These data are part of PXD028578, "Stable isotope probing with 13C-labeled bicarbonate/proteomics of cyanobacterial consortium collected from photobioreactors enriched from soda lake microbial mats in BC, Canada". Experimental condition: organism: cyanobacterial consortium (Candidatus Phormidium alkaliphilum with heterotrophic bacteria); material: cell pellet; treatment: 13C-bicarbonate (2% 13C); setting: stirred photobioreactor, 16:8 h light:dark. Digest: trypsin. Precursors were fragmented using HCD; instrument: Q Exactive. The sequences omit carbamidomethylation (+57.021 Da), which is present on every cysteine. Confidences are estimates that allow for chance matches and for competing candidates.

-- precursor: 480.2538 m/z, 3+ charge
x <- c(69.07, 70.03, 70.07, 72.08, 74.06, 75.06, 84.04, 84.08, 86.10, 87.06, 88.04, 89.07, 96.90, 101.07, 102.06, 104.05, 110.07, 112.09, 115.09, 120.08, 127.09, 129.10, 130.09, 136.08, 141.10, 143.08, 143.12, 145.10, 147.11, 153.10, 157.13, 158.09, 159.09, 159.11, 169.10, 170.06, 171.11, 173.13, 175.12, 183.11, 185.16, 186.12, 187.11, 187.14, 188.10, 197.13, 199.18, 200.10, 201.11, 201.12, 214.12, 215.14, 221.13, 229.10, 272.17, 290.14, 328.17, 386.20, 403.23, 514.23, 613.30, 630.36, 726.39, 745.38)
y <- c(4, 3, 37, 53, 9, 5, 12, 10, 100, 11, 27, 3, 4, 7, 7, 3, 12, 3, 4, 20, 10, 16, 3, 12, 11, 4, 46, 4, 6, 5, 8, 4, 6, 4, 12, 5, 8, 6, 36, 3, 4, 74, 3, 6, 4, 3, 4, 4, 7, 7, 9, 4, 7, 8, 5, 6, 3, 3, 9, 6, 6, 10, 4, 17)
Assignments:
70.07	imm. P
72.08	imm. V
74.06	imm. T
86.10	imm. L/I
87.06	imm. N
88.04	imm. D
104.05	imm. M
110.07	imm. H
112.09	imm. R-17
143.12	a2
153.10	b2-18
158.09	y1-17
159.11	VS-28 internal
169.10	VS-18 internal
171.11	b2
175.12	y1
187.11	VS internal
201.11	PM-28 internal
229.10	PM internal
290.14	y2
328.17	PMV internal
386.20	b4
514.23	y4
613.30	y5
726.39	y6
Likeliest peptide: GINTPMVIVSHDR
Conf.: 99%
Could also be: none found
Chemical formula: C61H103N19O19S
Calculated monoisotopic mass: 1437.7398 Da
Error: -0.2 ppm
Share of listed intensity explained: 55%
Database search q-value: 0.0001
Observed mass: 1437.740 Da